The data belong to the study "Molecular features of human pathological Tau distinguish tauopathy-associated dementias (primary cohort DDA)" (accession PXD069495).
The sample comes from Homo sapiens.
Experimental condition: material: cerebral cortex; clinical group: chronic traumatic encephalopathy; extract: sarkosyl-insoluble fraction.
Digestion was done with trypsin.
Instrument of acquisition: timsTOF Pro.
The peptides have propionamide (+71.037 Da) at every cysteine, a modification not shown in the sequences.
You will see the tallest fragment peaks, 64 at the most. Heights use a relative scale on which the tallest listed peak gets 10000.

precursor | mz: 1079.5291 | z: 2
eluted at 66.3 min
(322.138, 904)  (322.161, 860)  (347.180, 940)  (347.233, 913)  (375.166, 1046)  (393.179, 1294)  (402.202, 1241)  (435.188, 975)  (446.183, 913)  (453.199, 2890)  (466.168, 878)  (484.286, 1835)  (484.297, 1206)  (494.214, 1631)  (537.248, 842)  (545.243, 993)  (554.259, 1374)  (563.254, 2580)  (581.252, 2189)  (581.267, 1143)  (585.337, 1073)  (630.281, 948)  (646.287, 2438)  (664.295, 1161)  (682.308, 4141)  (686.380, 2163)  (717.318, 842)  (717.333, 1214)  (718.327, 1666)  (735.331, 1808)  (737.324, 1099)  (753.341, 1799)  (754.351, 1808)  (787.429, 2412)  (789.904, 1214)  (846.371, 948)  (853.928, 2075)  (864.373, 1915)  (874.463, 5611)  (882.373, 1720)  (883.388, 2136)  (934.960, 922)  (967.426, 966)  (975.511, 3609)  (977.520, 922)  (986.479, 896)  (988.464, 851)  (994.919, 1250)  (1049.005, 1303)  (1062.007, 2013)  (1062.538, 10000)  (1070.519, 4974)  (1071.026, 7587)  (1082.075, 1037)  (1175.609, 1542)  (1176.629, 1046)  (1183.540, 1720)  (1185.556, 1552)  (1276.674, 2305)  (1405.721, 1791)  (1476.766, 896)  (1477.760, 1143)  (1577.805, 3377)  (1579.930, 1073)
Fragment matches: internal-TYG = 322.138, y3 = 347.233, internal-TYGA = 393.179, b4-H2O = 435.188, b4 = 453.199, y4 = 484.286, b6-H2O = 563.254, b6 = 581.252, y5 = 585.337, b7-H2O = 664.295, b7 = 682.308, y6 = 686.380, b8-H2O = 735.331, b8 = 753.341, y7 = 787.429, b9-H2O = 864.373, y8 = 874.463, b9 = 882.373, y18^2 = 934.960, y9 = 975.511, y10 = 1062.538, precursor-H2O^2 = 1070.519, precursor-NH3^2 = 1071.026, y11 = 1175.609, b12 = 1183.540, y12 = 1276.674, y13 = 1405.721, y14 = 1476.766, y14+i = 1477.760, y15 = 1577.805
Sequence: TSTYGATAETLSTSTTTHVTK
Match probability: 0.99
Modifications: none; Formula: C90H148N24O37; Share of listed intensity explained: 65%; Precursor neutral mass: 2157.044 Da